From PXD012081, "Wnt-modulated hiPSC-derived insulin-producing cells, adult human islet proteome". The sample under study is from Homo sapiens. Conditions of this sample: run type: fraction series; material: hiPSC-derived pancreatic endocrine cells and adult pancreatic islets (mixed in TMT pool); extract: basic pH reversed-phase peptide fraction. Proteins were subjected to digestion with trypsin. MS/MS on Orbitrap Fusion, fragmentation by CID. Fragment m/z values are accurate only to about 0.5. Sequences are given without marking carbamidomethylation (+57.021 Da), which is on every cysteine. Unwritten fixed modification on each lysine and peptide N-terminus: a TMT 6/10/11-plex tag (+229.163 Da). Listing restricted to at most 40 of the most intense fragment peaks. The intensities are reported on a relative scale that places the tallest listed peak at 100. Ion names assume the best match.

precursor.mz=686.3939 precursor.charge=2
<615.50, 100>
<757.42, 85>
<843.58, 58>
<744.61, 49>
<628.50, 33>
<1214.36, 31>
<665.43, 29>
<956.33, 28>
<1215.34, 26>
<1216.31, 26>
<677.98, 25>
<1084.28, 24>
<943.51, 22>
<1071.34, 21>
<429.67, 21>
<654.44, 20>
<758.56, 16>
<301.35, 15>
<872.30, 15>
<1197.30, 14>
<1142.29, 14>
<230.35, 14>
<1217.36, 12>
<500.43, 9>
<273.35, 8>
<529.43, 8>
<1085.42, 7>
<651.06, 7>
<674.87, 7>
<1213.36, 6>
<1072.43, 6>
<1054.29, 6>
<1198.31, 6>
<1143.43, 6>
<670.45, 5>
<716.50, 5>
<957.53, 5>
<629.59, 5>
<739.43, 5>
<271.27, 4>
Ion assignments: 615.50 = b4, 757.42 = y6, 843.58 = b6, 744.61 = b5, 628.50 = y5, 956.33 = b7, 943.51 = y8, 1071.34 = y9, 758.56 = y6 isotope, 301.35 = b1, 872.30 = y7, 500.43 = b3, 273.35 = a1, 529.43 = y4, 1072.43 = y9 isotope, 716.50 = a5, 957.53 = b7 isotope, 629.59 = y5 isotope, 739.43 = y6-H2O, 271.27 = y2-NH3
Sequences that fit:
1) AQADEVLQLR | very high
Share of listed intensity explained: 62%
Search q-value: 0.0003
Protein match: Periplakin (PPL, O60437)
Measured neutral mass: 1370.773 Da
Order not shown by the fragments: Q8-R10